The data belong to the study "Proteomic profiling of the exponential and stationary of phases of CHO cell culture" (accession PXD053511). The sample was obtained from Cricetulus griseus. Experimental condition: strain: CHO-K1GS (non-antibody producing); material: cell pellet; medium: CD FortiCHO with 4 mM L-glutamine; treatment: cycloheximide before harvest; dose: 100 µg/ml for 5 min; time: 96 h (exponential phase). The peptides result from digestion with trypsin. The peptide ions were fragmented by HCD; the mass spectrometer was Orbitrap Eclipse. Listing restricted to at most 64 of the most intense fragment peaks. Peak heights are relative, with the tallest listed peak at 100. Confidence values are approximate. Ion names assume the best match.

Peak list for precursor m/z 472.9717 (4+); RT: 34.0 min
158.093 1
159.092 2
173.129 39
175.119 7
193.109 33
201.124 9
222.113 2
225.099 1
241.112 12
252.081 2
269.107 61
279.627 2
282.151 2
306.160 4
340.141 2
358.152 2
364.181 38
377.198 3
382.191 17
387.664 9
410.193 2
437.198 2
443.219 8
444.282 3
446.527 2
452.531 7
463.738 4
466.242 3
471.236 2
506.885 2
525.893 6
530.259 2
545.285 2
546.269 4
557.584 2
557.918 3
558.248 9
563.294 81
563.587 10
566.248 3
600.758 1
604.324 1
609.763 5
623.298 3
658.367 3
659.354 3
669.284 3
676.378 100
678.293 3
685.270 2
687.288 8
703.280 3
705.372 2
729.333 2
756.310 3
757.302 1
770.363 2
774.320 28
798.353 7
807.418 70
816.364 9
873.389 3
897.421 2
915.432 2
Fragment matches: 175.119 -> y1 +R; 306.160 -> y2 +M; 443.219 -> y3 +H; 222.113 -> y3^2; 558.248 -> y4 +D; 279.627 -> y4^2; 687.288 -> y5 +E; 774.320 -> y6 +S; 387.664 -> y6^2; 873.389 -> y7 +V; 437.198 -> y7^2; 566.248 -> y11^2; 609.763 -> y12^2 +S; 678.293 -> y13^2 +H; 452.531 -> y13^3; 506.885 -> y14^3 +Y; 525.893 -> y15^3 +G; 563.587 -> y16^3 +L; 201.124 -> b2 +SL; 158.093 -> y1-17; 669.284 -> y5-18; 756.310 -> y6-18; 757.302 -> y6-17; 600.758 -> y12-18^2; 173.129 -> a2; 358.152 -> GYH internal; 471.236 -> LGYH internal
Call: SLLGYHSGGGSVSEDHMR
Assignment confidence: 99%
Other contenders: none
Molecular formula: C78H121N25O28S | Precursor mass error: +2.3 ppm | Stretches of unproven order: S1-L2, G8-S11
Likely co-fragmented peptide: HMLPSGFR, charge 2, m/z 472.74; its peaks: 269.107 -> b2; 382.191 -> b3; 466.242 -> y4; 563.294 -> y5; 623.298 -> b6; 676.378 -> y6; 770.363 -> b7; 807.418 -> y7